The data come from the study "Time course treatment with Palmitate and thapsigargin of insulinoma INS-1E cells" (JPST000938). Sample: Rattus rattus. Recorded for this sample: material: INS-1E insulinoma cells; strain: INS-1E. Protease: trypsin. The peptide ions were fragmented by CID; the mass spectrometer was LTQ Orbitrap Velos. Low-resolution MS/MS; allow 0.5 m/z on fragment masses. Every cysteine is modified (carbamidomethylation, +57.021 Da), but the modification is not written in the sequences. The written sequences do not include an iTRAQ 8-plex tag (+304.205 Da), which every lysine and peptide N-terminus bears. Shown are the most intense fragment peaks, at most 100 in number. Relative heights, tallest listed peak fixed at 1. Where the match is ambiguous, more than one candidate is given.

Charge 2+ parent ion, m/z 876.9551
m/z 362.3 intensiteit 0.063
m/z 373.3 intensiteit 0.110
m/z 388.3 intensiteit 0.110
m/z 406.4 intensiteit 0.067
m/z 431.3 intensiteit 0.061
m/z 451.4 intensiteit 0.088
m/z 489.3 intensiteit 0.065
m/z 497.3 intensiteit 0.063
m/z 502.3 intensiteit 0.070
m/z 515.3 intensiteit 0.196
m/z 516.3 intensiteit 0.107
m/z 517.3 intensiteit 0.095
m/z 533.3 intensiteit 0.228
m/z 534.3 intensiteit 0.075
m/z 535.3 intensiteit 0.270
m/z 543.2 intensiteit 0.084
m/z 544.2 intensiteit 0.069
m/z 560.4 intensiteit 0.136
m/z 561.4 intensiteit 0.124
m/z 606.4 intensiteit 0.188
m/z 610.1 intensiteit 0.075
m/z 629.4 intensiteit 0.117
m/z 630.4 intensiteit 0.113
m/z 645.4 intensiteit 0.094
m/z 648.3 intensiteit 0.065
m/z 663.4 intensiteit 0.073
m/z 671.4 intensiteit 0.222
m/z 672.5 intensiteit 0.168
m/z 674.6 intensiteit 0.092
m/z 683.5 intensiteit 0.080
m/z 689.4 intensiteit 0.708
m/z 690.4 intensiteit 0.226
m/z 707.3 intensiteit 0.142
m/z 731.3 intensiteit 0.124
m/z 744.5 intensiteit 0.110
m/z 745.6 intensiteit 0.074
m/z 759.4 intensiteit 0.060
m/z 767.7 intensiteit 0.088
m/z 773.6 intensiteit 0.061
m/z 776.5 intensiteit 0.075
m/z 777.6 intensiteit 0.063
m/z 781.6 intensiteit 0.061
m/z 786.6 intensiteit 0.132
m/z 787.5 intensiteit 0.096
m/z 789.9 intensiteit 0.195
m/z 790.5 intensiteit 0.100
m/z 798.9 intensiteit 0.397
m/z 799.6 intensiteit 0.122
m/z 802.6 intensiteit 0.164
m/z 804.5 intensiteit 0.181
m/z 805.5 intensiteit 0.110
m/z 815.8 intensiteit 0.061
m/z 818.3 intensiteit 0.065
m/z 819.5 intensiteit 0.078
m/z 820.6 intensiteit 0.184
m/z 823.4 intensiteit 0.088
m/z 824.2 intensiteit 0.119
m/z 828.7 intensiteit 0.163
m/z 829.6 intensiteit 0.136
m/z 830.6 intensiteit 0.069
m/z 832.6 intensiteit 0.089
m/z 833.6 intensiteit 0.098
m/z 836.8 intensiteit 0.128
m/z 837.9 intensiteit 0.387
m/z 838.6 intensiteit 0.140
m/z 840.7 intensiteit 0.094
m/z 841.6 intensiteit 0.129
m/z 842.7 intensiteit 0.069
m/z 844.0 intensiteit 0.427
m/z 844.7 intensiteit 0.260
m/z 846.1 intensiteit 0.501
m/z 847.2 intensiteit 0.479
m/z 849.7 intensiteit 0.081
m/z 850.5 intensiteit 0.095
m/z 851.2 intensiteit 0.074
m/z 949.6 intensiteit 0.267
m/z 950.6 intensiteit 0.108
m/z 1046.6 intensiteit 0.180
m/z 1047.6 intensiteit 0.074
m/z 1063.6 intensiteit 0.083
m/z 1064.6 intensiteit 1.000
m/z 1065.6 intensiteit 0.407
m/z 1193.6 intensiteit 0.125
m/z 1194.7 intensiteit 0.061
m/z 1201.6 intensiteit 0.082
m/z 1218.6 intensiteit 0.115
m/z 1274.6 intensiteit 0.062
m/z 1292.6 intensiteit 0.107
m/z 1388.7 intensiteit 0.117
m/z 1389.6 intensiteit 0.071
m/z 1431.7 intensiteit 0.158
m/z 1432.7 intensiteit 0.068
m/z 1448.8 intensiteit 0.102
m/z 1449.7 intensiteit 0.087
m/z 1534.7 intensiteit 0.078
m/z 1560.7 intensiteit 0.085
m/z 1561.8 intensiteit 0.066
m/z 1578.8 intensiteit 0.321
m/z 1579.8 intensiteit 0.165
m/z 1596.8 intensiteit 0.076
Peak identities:
560.4 y4
689.4 y5 +E
804.5 y6 +D
1046.6 y8 +LE
1218.6 y10 +AT
610.1 y10^2
674.6 y11^2 +E
406.4 b1 +T
535.3 b2 +E
606.4 b3 +A
707.3 b4 +T
820.6 b5 +L
949.6 b6 +E
1064.6 b7 +D
1193.6 b8 +E
1578.8 b11 +QTR
671.4 y5-H2O
802.6 b5-H2O
1560.7 b11-H2O
690.4 y5 isotope
805.5 y6 isotope
950.6 b6 isotope
1047.6 y8 isotope
1065.6 b7 isotope
1194.7 b8 isotope
1579.8 b11 isotope
Leading candidate: TEATLEDEQTRR 99%
Chemical formula: C64[13C]7H121N22[15N]O28 | Precursor mass error: -0.0 ppm | Intensity explained: 38% | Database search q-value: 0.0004 | Observed mass: 1751.896 Da